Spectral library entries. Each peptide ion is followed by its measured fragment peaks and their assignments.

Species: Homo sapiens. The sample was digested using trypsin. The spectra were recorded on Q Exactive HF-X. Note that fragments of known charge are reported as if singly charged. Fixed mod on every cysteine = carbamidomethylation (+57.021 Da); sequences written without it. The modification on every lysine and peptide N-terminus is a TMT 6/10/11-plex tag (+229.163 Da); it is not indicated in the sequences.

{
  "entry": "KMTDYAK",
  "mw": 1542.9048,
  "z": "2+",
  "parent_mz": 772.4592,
  "x": [110.071, 155.126, 159.133, 173.150, 175.119, 176.160, 230.170, 248.181, 376.275, 447.313, 467.774, 587.427, 610.376, 718.469, 725.403, 763.456, 826.451, 934.544, 957.492, 1097.608, 1168.646, 1186.655, 1314.748, 1368.763, 1385.784, 1388.792, 1499.886, 1543.913],
  "rel": [4, 1, 1, 2, 3, 1, 21, 1, 6, 2, 2, 5, 12, 2, 1, 1, 2, 13, 5, 2, 2, 2, 4, 1, 49, 2, 2, 100],
  "annotation": ["", "", "", "", "", "", "tag ion", "", "y1+", "y2+", "b4++", "b1+", "y3+", "b2+", "y4+", "p-H2O++", "y5+", "b4+", "y6+", "b5+", "b6+", "", "", "", "", "", "", "p+"]
}
Probability: 0.99

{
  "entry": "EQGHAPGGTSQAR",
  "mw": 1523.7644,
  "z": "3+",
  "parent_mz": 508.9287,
  "x": [102.055, 110.072, 112.087, 116.071, 141.103, 155.082, 158.093, 167.082, 167.093, 171.077, 175.120, 178.062, 181.109, 185.092, 195.088, 212.103, 213.088, 213.408, 216.099, 230.171, 273.120, 278.125, 290.147, 295.141, 317.203, 318.178, 331.219, 355.158, 359.214, 361.184, 362.701, 382.173, 390.256, 400.241, 418.251, 431.189, 448.216, 459.278, 461.247, 472.898, 477.288, 487.272, 492.753, 504.298, 505.283, 516.300, 544.294, 548.326, 562.298, 567.266, 585.276, 606.331, 607.260, 616.313, 619.318, 625.294, 634.326, 636.332, 637.364, 642.297, 653.359, 676.339, 681.354, 691.347, 699.318, 707.380, 717.364, 724.396, 725.334, 735.375, 752.391, 755.381, 756.366, 773.392, 783.340, 789.330, 808.372, 818.410, 826.381, 844.429, 857.421, 875.435, 882.410, 985.501, 1049.500, 1424.682, 1442.693, 1460.703, 1506.694, 1524.702],
  "rel": [5, 65, 2, 2, 1, 3, 4, 1, 9, 1, 27, 2, 1, 2, 5, 3, 1, 6, 1, 5, 3, 1, 1, 2, 3, 1, 2, 1, 6, 6, 3, 1, 1, 1, 8, 2, 34, 2, 3, 1, 3, 17, 2, 1, 15, 3, 49, 4, 2, 7, 20, 7, 4, 2, 9, 3, 24, 9, 3, 26, 100, 32, 46, 3, 4, 3, 10, 4, 12, 11, 8, 4, 3, 65, 3, 1, 2, 2, 3, 5, 1, 7, 1, 4, 2, 2, 10, 12, 2, 3],
  "annotation": ["immonium E", "immonium H", "immonium R-NH3", "", "", "int(PG)", "y1-NH3+", "", "int(GH-CO)", "", "y1+", "", "", "", "int(GH)", "int(PGG)", "", "", "int(SQ)", "tag ion", "", "", "", "", "", "", "a1+", "", "b1+", "", "", "", "", "", "", "", "", "a2+", "y4+", "", "", "b2+", "", "", "", "a3+", "b3+", "", "y5+", "", "", "", "", "", "y6+", "", "", "", "", "", "a4+", "y7+", "b4+", "", "", "", "", "a5+", "", "", "b5+", "y8-H2O+", "y8-NH3+", "y8+", "", "", "", "", "", "y9+", "", "", "", "", "", "", "", "", "", ""]
}
Probability: 0.99

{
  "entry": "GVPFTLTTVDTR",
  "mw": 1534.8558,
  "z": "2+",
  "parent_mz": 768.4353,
  "x": [101.071, 102.055, 110.071, 112.087, 115.086, 116.070, 120.081, 132.077, 136.076, 158.092, 159.091, 172.071, 173.149, 175.119, 176.160, 181.097, 183.113, 183.149, 185.092, 186.153, 188.159, 197.092, 199.108, 211.108, 211.144, 215.139, 217.133, 229.118, 230.170, 232.140, 245.128, 248.181, 251.103, 259.140, 275.081, 276.166, 280.166, 287.098, 287.191, 290.145, 315.259, 326.171, 343.254, 358.264, 359.193, 359.213, 362.205, 376.275, 386.260, 390.200, 400.275, 402.255, 430.250, 446.739, 489.278, 501.323, 515.340, 529.318, 536.306, 543.334, 604.305, 626.371, 629.381, 630.383, 631.344, 657.377, 674.322, 706.412, 728.451, 731.392, 731.432, 733.347, 755.412, 756.449, 805.484, 834.394, 860.403, 887.485, 893.474, 906.483, 949.422, 950.424, 989.544, 1001.510, 1025.456, 1073.564, 1091.576, 1113.489, 1150.609, 1186.648, 1193.619, 1204.666, 1260.703, 1317.754, 1360.717, 1377.726, 1379.729, 1400.782, 1517.846, 1535.864],
  "rel": [5, 6, 39, 5, 5, 4, 71, 7, 26, 13, 6, 5, 6, 57, 6, 5, 4, 10, 4, 5, 7, 5, 4, 6, 6, 5, 4, 6, 100, 4, 4, 4, 7, 7, 5, 87, 9, 6, 28, 9, 7, 6, 10, 31, 20, 16, 6, 23, 32, 9, 10, 4, 31, 4, 43, 8, 4, 20, 9, 34, 12, 5, 5, 11, 11, 90, 9, 13, 12, 6, 6, 6, 5, 33, 4, 18, 4, 5, 17, 4, 5, 9, 9, 6, 6, 15, 10, 9, 20, 9, 5, 7, 6, 17, 4, 18, 29, 8, 5, 76],
  "annotation": ["", "", "", "immonium R-NH3", "", "", "immonium F", "", "", "y1-NH3+", "", "", "", "y1+", "", "", "", "", "", "", "", "", "", "", "", "", "", "", "tag ion", "", "", "", "", "y2-NH3+", "", "y2+", "", "", "b1+", "", "", "", "", "a2+", "", "", "int(FTL)", "", "b2+", "", "", "", "", "", "", "", "", "", "", "", "", "", "", "b4+", "", "", "", "", "", "", "b5+", "", "", "", "", "", "", "", "", "y8+", "", "", "", "", "", "", "", "", "y10+", "", "", "", "b10+", "", "", "", "", "", "", "p+"]
}
Probability: 0.98